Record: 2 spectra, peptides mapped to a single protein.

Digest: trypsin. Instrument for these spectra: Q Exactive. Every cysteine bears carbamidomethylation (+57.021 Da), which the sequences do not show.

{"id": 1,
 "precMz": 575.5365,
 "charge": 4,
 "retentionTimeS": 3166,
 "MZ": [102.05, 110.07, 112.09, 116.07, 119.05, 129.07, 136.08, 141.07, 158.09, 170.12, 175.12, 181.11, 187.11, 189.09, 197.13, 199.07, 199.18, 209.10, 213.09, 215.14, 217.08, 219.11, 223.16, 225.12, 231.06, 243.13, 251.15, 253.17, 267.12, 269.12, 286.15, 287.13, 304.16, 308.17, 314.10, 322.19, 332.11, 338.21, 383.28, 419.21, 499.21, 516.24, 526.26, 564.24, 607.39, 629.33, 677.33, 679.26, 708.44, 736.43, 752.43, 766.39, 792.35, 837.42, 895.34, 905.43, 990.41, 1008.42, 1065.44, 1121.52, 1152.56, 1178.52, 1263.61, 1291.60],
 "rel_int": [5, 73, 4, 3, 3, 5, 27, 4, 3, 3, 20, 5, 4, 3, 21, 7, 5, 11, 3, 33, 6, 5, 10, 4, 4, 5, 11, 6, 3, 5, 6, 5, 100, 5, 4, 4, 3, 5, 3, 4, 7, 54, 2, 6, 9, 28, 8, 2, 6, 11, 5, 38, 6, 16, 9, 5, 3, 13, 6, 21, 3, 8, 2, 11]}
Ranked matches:
- ELLLREYDDTDVAHLPDER [0.99]
Annotated peaks:
* 304.16 = y2
* 110.07 = imm H
* 516.24 = y4
* 766.39 = y6
* 215.14 = a2
* 629.33 = y5
* 136.08 = imm Y
* 175.12 = y1
* 837.42 = y7
* 251.15 = int. HL
* 736.43 = b6-H2O
* 209.10 = int. AH
* 223.16 = int. HL-CO
* 607.39 = b5-H2O
* 499.21 = y4-NH3
* 199.07 = int. DT-H2O
* 564.24 = int. REYD
* 217.08 = int. DT
* 286.15 = y2-H2O
* 287.13 = y2-NH3
* 243.13 = b2
* 338.21 = b3-H2O
* 308.17 = int. VAH
* 181.11 = int. AH-CO
* 112.09 = imm R-NH3
* 322.19 = int. AHL
* 419.21 = y7 2+
* 225.12 = b2-H2O
* 314.10 = int. DDT-H2O
* 231.06 = int. DD
* 1152.56 = y10
* 383.28 = int. LLR
* 332.11 = int. DDT
* 189.09 = int. DT-CO
* 213.09 = int. PD
* 158.09 = y1-NH3
* 526.26 = y9 2+

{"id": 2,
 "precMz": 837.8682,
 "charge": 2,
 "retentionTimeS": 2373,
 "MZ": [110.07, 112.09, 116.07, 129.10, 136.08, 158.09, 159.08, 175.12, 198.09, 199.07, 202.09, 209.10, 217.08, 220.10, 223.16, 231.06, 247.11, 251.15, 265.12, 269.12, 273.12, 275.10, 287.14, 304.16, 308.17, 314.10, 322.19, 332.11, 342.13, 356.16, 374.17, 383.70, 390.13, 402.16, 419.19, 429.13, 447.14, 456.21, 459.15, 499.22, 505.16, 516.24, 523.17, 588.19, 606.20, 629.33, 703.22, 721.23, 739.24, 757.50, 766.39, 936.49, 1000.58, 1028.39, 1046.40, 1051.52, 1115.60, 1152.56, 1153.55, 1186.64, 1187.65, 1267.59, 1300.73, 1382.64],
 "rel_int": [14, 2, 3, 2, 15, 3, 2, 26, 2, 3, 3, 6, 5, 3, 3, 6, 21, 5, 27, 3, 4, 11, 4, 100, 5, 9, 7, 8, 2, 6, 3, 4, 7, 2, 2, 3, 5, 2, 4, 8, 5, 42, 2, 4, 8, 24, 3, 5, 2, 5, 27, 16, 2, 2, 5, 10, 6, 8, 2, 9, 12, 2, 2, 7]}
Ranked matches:
- EYDDTDVAHLPDER [0.99]
Annotated peaks:
* 304.16 = y2
* 516.24 = y4
* 766.39 = y6
* 265.12 = a2
* 175.12 = y1
* 629.33 = y5
* 936.49 = y8
* 136.08 = imm Y
* 110.07 = imm H
* 275.10 = b2-H2O
* 1051.52 = y9
* 314.10 = int. DDT-H2O
* 1152.56 = y10
* 606.20 = b5-H2O
* 499.22 = y4-NH3
* 332.11 = int. DDT
* 322.19 = int. AHL
* 390.13 = b3-H2O
* 231.06 = int. DD
* 209.10 = int. AH
* 308.17 = int. VAH
* 251.15 = int. HL
* 1046.40 = b9
* 217.08 = int. DT
* 447.14 = int. DDTD
* 721.23 = b6-H2O
* 505.16 = b4-H2O
* 287.14 = y2-NH3
* 223.16 = int. HL-CO
* 199.07 = int. DT-H2O
* 158.09 = y1-NH3
* 739.24 = b6
* 419.19 = y3
* 402.16 = y3-NH3
* 1267.59 = y11
* 1028.39 = b9-H2O
* 342.13 = int. PDE
* 112.09 = imm R-NH3
* 523.17 = b4

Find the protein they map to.
Cytochrome C oxidase subunit II (cfpA, A0A0B7GZM6, Treponema phagedenis).

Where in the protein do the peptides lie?
ELLLREYDDTDVAHLPDER (367-385), EYDDTDVAHLPDER (372-385).

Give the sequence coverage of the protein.
They cover 3% of the protein, 19 of its 679 residues.